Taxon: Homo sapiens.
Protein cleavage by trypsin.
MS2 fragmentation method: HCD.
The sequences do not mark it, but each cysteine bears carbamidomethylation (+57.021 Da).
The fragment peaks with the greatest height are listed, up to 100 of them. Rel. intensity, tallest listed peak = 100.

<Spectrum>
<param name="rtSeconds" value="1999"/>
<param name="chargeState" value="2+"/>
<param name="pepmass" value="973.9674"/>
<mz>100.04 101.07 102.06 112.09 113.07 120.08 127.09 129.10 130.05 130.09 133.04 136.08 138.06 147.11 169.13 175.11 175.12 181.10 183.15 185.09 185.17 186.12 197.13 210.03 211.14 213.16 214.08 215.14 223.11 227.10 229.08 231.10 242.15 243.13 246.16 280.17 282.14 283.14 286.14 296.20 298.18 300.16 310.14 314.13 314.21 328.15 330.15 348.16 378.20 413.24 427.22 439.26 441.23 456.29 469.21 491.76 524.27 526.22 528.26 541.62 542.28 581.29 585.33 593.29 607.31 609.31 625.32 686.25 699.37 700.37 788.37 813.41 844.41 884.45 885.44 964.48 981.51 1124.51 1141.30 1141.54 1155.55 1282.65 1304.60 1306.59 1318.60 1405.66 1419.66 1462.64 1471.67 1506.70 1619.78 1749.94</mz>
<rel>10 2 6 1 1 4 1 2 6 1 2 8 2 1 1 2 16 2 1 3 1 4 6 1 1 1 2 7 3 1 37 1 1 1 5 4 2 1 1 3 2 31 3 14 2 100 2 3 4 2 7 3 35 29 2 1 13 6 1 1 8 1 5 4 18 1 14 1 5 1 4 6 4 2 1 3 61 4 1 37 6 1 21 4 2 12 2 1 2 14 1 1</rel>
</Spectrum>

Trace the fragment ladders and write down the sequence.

The precursor at m/z 973.9674, charge 2+, has a neutral mass of 1945.920 Da.

y series, read from the C-terminus, beginning at water plus a proton (19.018):
y1 175.12: +156.10 = R
y2 246.16: +71.04 = A
y4 456.29: +210.13 = a gap that could be L/I + P
y5 585.33: +129.04 = E
y6 699.37: +114.04 = N
y7 813.41: +114.04 = N
y8 884.45: +71.04 = A
y9 981.51: +97.06 = P
y10 1141.54: +160.03 = C(+57.02)
y11 1304.60: +163.06 = Y
y12 1405.66: +101.06 = T
y13 1506.70: +101.04 = T
y14 1619.78: +113.08 = L/I
What is left from the last y ion to MH+: 327.15 = a gap that this step does not resolve

b ladder from the N-terminus, baseline proton = 1.007:
b1 100.04: +99.03 = G with the terminal +42.01
b2 229.08: +129.04 = E
b3 328.15: +99.07 = V
b4 441.23: +113.08 = L/I
b5 542.28: +101.05 = T

That gives [+42.0106]-GEVLTTYCPANNE(210.13 Da)AR; these steps do not settle the rest. Mass does not tell L from I, so L stands for either.

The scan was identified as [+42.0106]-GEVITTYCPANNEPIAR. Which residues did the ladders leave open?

- PI: calculated 210.137, observed 210.13
Calculated mass 1945.920 Da; observed 1945.920 Da.

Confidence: 99%
Fragment assignments:
- b1, 100.04
- imm(E), 102.06
- imm(R-NH3), 112.09
- imm(C(cam)), 133.04
- imm(Y), 136.08
- y1, 175.12
- int. PI-CO, 183.15
- int. VI-CO, 185.17
- int. IT-H2O, 197.13
- int. PI, 211.14
- int. VI, 213.16
- int. IT, 215.14
- int. EP, 227.10
- b2, 229.08
- y2, 246.16
- int. PAN, 283.14
- int. VIT-H2O, 296.20
- a3, 300.16
- b3-H2O, 310.14
- int. VIT, 314.21
- b3, 328.15
- a4, 413.24
- y4-NH3, 439.26
- b4, 441.23
- y4, 456.29
- b5-H2O, 524.27
- int. PANNE, 526.22
- b5, 542.28
- y5, 585.33
- b6-H2O, 625.32
- y6, 699.37
- b7-H2O, 788.37
- y7, 813.41
- y8, 884.45
- y9-NH3, 964.48
- y9, 981.51
- y10-NH3, 1124.51
- y10, 1141.54
- y11, 1304.60
- y12, 1405.66
- y13, 1506.70
- y14, 1619.78